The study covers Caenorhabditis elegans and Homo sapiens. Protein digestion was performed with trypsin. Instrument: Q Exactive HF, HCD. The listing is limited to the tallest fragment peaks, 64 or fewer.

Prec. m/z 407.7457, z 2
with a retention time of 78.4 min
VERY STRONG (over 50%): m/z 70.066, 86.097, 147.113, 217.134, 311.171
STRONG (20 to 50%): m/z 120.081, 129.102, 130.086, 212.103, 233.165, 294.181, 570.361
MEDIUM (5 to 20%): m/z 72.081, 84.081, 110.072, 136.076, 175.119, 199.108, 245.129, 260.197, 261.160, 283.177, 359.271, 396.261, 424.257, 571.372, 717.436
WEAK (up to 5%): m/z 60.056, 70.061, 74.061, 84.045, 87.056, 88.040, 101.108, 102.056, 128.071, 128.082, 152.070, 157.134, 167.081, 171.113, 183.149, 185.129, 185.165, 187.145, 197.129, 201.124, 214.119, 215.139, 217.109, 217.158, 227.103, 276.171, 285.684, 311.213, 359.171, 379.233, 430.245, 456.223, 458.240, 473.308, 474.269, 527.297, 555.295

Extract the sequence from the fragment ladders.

The 2+ precursor ion, m/z 407.7457, has neutral mass 813.477 Da.

y series, read from the C-terminus, starting from water plus a proton (19.018):
y1 147.113: +128.095 = K
y2 260.197: +113.084 = L/I
y3 359.271: +99.074 = V
y4 473.308: +114.037 = N
y5 570.361: +97.053 = P
y6 717.436: +147.075 = F
Beyond the last y ion, up to the whole peptide (MH+): 97.05 = P

Series: b; read from: N-terminus; start: a proton (1.007):
b2 245.129: +244.122 = a gap that may be F + P, or L/I + M (this step gives no order)
b4 456.223: +211.094 = a gap that may be N + P (this step gives no order)
b5 555.295: +99.072 = V
Remainder from the last b ion to MH+ minus water: 241.18 = a gap that may be K + L/I (this step gives no order)

PFPNVIK is the matched peptide, and its calculated mass is 813.475 Da. The ladders do not distinguish L from I.

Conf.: confident, 99%
Fragment annotation: 147.113: y1 +K; 260.197: y2 +I; 359.271: y3 +V; 473.308: y4 +N; 570.361: y5 +P; 285.684: y5²⁺; 717.436: y6 +F; 245.129: b2 +PF; 456.223: b4 +PN; 555.295: b5 +V; 129.102: y1-H2O; 130.086: y1-NH3; 217.134: a2; 527.297: a5; 212.103: internal-PN; 214.119: internal-NV; 311.171: internal-PNV; 359.171: internal-FPN; 424.257: internal-PNVI; 458.240: internal-FPNV; 70.066: imm(P); 72.081: imm(V); 84.081: imm(K-NH3); 86.097: imm(L/I); 87.056: imm(N); 101.108: imm(K); 120.081: imm(F)